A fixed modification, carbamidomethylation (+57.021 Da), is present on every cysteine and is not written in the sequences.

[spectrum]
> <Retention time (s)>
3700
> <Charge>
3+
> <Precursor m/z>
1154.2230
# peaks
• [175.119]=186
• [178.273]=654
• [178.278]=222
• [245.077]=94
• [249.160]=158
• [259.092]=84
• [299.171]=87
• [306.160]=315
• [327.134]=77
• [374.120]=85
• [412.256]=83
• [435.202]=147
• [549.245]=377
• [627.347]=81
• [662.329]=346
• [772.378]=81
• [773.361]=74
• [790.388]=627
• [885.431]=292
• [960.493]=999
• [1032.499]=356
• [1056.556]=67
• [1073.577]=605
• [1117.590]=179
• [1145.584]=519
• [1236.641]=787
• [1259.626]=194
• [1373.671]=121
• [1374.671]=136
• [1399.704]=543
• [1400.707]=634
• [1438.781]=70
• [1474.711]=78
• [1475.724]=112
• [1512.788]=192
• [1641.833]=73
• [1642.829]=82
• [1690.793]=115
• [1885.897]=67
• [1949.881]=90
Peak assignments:
y1+ +R 175.119
y2+ +M 306.160
y3+ +E 435.202
y4+ +N 549.245
y5+ +L 662.329
y6+ +Q 790.388
y7+ +K[+42.0106] 960.493
y8+ +I 1073.577
y9+ +Y 1236.641
y10+ +Y 1399.704
y11+ +L 1512.788
y12+ +E 1641.833
y14+ +DE 1885.897
b5+ 627.347
b7+ +EE 885.431
b8+ +F 1032.499
b9+ +I 1145.584
b10+ +N 1259.626
b11+ +N 1373.671
b12+ +T 1474.711
b14+ +TD 1690.793
y6-H2O+ 772.378
y6-NH3+ 773.361
y8-NH3+ 1056.556
a9+ 1117.590
DE internal 245.077
EE internal 259.092
K[+42.0106]Q internal 299.171
YY internal 327.134
DEE internal 374.120
IK[+42.0106]Q internal 412.256
b11+ isotope 1374.671
y10+ isotope 1400.707
b12+ isotope 1475.724
y12+ isotope 1642.829
Hits:
1) ILDEREEFINNTTDEELYYIK[+42.0106]QLNEMR (confidence 0.90)
PTMs: acetylation on K21; Formula: C151H234N38O53S; Theoretical neutral mass: 3459.6504 Da; Cleavages seen: 21 of 26; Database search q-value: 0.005; Protein's organism: Saccharomyces cerevisiae; Order not shown by the fragments: I1-R5

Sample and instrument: Sample from Saccharomyces cerevisiae. The sample: run type: fraction series; material: purified MCM2-7 double hexamer-Sld3/Sld7 protein complex; treatment: BS3 crosslinking; dose: 5 mM BS3; extract: tryptic peptides, size exclusion enriched crosslinked peptides; fraction: SEC fraction 5. Proteins were cut into peptides with trypsin. The experiment used Orbitrap Fusion Lumos as its mass spectrometer.